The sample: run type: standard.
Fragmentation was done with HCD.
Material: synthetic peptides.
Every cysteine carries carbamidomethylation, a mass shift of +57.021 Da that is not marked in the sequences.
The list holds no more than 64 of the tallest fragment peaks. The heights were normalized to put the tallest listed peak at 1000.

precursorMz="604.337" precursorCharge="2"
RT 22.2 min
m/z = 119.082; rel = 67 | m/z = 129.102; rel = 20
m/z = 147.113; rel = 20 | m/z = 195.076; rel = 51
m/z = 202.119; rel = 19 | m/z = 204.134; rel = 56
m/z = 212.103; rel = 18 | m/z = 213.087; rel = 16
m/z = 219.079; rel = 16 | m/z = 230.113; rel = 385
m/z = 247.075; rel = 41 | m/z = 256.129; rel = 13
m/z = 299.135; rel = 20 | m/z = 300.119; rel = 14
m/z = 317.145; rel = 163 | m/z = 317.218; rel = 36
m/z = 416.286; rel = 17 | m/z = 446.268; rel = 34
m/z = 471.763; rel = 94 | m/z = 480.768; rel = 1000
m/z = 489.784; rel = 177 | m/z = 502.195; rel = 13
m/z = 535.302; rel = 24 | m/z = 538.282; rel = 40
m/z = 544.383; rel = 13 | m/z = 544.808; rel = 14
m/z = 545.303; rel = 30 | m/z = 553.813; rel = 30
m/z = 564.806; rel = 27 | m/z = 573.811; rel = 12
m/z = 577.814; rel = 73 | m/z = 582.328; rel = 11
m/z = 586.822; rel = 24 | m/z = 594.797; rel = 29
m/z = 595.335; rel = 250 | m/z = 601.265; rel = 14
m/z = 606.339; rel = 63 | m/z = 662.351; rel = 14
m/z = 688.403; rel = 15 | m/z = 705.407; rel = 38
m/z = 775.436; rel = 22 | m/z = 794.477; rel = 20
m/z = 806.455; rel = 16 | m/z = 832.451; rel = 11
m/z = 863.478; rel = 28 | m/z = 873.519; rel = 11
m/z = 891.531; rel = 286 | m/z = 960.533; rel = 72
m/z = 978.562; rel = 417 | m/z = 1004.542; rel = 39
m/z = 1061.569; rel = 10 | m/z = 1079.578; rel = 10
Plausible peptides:
1. TQSPSYKVLGK [99%]
Monoisotopic mass: 1206.6608 Da | Explained intensity: 54% | Order not shown by the fragments: S5-Y6
Peaks accounted for:
m/z = 119.082; rel = 67; annotation = none | m/z = 129.102; rel = 20; annotation = y1-H2O
m/z = 147.113; rel = 20; annotation = y1 | m/z = 195.076; rel = 51; annotation = none
m/z = 202.119; rel = 19; annotation = a2 | m/z = 204.134; rel = 56; annotation = y2
m/z = 212.103; rel = 18; annotation = b2-H2O | m/z = 213.087; rel = 16; annotation = b2-NH3
m/z = 219.079; rel = 16; annotation = none | m/z = 230.113; rel = 385; annotation = b2
m/z = 247.075; rel = 41; annotation = none | m/z = 256.129; rel = 13; annotation = none
m/z = 299.135; rel = 20; annotation = b3-H2O | m/z = 300.119; rel = 14; annotation = b3-NH3
m/z = 317.145; rel = 163; annotation = b3 | m/z = 317.218; rel = 36; annotation = y3
m/z = 416.286; rel = 17; annotation = y4 | m/z = 446.268; rel = 34; annotation = y8^2
m/z = 471.763; rel = 94; annotation = none | m/z = 480.768; rel = 1000; annotation = none
m/z = 489.784; rel = 177; annotation = y9^2 | m/z = 502.195; rel = 13; annotation = none
m/z = 535.302; rel = 24; annotation = none | m/z = 538.282; rel = 40; annotation = none
m/z = 544.383; rel = 13; annotation = y5 | m/z = 544.808; rel = 14; annotation = y10-H2O^2
m/z = 545.303; rel = 30; annotation = y10-NH3^2 | m/z = 553.813; rel = 30; annotation = y10^2
m/z = 564.806; rel = 27; annotation = none | m/z = 573.811; rel = 12; annotation = none
m/z = 577.814; rel = 73; annotation = none | m/z = 582.328; rel = 11; annotation = none
m/z = 586.822; rel = 24; annotation = none | m/z = 594.797; rel = 29; annotation = none
m/z = 595.335; rel = 250; annotation = parent-H2O^2 | m/z = 601.265; rel = 14; annotation = none
m/z = 606.339; rel = 63; annotation = none | m/z = 662.351; rel = 14; annotation = none
m/z = 688.403; rel = 15; annotation = internal-PSYKVL | m/z = 705.407; rel = 38; annotation = none
m/z = 775.436; rel = 22; annotation = none | m/z = 794.477; rel = 20; annotation = y7
m/z = 806.455; rel = 16; annotation = none | m/z = 832.451; rel = 11; annotation = none
m/z = 863.478; rel = 28; annotation = none | m/z = 873.519; rel = 11; annotation = y8-H2O
m/z = 891.531; rel = 286; annotation = y8 | m/z = 960.533; rel = 72; annotation = none
m/z = 978.562; rel = 417; annotation = y9 | m/z = 1004.542; rel = 39; annotation = b9
m/z = 1061.569; rel = 10; annotation = b10 | m/z = 1079.578; rel = 10; annotation = none